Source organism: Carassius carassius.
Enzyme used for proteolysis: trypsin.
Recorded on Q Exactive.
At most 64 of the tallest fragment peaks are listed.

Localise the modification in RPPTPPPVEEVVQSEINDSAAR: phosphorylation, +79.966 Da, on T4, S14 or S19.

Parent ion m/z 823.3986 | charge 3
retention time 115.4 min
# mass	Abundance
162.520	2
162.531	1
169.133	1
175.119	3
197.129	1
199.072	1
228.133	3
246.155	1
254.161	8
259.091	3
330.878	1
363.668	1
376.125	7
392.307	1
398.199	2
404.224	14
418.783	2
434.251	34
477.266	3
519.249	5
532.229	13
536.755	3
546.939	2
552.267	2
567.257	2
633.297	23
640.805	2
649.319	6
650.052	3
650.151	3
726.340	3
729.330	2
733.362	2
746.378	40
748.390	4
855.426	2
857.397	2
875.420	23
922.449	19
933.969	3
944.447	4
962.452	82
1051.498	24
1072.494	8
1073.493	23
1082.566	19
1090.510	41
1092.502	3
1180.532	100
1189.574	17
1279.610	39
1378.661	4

A modification at T4 accounts for y9 at 962.452, y10 at 1090.510 and b10 at 1180.532, whereas one at S14 does not. The site that agrees with y9 at 962.452, y10 at 1090.510 and b10 at 1180.532 is T4 and not S19. Assigned site T4: RPPT[Phospho]PPPVEEVVQSEINDSAAR.

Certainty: high
Explained peaks: 169.13 -> internal-PV-CO, 175.12 -> y1, 197.13 -> internal-PV, 228.13 -> internal-VQ, 246.16 -> y2, 254.16 -> b2, 259.09 -> internal-EE, 363.67 -> b6^2, 376.13 -> internal-PPT[Phospho], 404.22 -> y4, 434.25 -> b4-H3PO4, 477.27 -> b9-H3PO4^2, 519.25 -> y5, 532.23 -> b4, 536.76 -> y10-H2O^2, 552.27 -> internal-PPVEE, 633.30 -> y6, 649.32 -> internal-PPPVEE, 726.34 -> b6, 746.38 -> y7, 748.39 -> b14-H3PO4^2, 857.40 -> y8-H2O, 875.42 -> y8, 922.45 -> b8, 944.45 -> y9-H2O, 962.45 -> y9, 1051.50 -> b9, 1072.49 -> y10-H2O, 1073.49 -> y10-NH3, 1082.57 -> b10-H3PO4, 1090.51 -> y10, 1180.53 -> b10, 1189.57 -> y11, 1279.61 -> b11, 1378.66 -> b12